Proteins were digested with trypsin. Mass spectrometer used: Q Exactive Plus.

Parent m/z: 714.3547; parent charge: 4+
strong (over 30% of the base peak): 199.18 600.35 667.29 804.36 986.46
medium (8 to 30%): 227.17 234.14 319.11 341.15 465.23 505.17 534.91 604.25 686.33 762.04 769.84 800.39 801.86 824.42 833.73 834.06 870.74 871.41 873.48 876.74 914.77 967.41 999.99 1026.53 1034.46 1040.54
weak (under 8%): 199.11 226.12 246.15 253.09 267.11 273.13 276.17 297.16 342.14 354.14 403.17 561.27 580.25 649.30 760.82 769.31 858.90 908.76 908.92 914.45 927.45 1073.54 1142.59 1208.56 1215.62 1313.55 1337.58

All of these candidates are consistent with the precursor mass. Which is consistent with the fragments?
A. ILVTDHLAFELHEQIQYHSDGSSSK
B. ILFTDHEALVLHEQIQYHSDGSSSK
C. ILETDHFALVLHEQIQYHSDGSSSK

C - ILETDHFALVLHEQIQYHSDGSSSK.

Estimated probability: 0.99
Labelled peaks: 199.18 = a2 | 804.36 = y8 | 667.29 = y7 | 227.17 = b2 | 801.86 = y14 2+ | 876.74 = y23 3+ | 834.06 = y22 3+ isotope | 999.99 = y18 2+ | 465.23 = y5 | 967.41 = y9 | 833.73 = y22 3+ | 1040.54 = b9 | 234.14 = y2 | 534.91 = y14 3+ | 927.45 = b8 | 914.45 = y24 3+ | 1073.54 = y19 2+ | 1208.56 = y11 | 580.25 = y6 | 354.14 = int(TDH) | 267.11 = int(HE) | 253.09 = int(DH)